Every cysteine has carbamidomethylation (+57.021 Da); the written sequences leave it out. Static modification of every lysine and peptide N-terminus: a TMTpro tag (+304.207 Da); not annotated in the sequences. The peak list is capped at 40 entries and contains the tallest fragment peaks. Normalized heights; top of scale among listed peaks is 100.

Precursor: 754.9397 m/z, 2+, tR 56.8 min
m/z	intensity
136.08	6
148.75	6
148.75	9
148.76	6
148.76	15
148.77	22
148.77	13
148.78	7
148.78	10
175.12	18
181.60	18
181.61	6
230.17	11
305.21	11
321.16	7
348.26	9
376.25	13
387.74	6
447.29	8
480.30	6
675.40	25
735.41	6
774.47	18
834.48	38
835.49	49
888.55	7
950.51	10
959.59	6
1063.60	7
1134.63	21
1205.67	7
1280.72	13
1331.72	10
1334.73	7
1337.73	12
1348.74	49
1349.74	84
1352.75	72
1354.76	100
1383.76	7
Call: AALDVLANVYR, confident
Modifications: only the fixed ones | Molecular formula: C62[13C]7H114N16[15N]2O19 | Precursor error: -2.3 ppm | Explained intensity: 21% | Backbone bonds with an ion: 5 of 10 | Species: Mus musculus | Neutral mass: 1507.865 Da | Stretches of unproven order: L3-D4, L6-Y10
Marked peaks: 834.48 y(7); 675.40 b(4); 774.47 b(5); 175.12 y(1); 376.25 b(1); 305.21 intact tag; 348.26 a(1); 447.29 b(2); 321.16 y(2)-NH3; 136.08 Y immonium; 735.41 y(6)

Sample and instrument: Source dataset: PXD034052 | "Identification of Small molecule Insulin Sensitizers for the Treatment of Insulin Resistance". The biological source of the sample is Mus musculus. Experimental condition: multiplex: pooled TMTpro-16plex channels of mixed experimental conditions. Protease used: trypsin. Setup: Orbitrap Eclipse, HCD.